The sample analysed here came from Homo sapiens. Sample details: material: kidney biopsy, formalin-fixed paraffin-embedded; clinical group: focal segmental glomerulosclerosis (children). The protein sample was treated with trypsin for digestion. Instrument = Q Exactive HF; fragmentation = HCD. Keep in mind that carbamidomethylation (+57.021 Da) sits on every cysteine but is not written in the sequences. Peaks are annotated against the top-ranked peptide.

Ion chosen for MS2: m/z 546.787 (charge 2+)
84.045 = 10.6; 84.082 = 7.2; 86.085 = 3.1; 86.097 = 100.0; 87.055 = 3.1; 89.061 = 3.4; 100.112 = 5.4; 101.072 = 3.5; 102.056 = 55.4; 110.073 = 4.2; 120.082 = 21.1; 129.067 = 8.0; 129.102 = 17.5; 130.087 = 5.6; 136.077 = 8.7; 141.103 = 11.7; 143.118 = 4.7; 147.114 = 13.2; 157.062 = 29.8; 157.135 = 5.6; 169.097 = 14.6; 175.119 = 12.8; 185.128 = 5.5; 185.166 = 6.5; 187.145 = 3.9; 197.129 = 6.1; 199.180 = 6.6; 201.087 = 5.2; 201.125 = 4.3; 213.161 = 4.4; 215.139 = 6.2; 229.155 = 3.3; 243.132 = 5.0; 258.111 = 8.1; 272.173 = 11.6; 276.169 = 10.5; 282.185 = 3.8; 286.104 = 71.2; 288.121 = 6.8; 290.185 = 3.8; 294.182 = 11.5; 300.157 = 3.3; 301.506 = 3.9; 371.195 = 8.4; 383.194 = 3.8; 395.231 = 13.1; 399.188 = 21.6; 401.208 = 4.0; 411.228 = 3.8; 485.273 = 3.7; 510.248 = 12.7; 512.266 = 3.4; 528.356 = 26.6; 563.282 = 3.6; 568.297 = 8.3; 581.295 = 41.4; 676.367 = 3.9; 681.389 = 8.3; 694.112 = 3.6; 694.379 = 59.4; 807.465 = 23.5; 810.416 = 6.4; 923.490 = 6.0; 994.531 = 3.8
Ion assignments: 147.114 -> y1+, 294.182 -> y2+, 395.231 -> y3+, 581.295 -> y5+, 694.379 -> y6+, 807.465 -> y7+, 157.062 -> b2+, 286.104 -> b3+, 399.188 -> b4+, 129.102 -> y1-H2O+, 130.087 -> y1-NH3+, 276.169 -> y2-H2O+, 563.282 -> y5-H2O+, 676.367 -> y6-H2O+, 129.067 -> a2+, 258.111 -> a3+, 371.195 -> a4+, 157.135 -> int(LA-CO), 185.128 -> int(LA), 201.087 -> int(AE), 288.121 -> int(ADT), 300.157 -> int(LAD), 84.045 -> immonium E-H2O, 84.082 -> immonium K-NH3, 86.097 -> immonium L/I, 102.056 -> immonium E, 120.082 -> immonium F
Match: [Formyl]-GAEILADTFK
Reliability: 90%
Molecular formula: C49H77N11O17
Intensity explained: 70%
Bond coverage: 7 of 9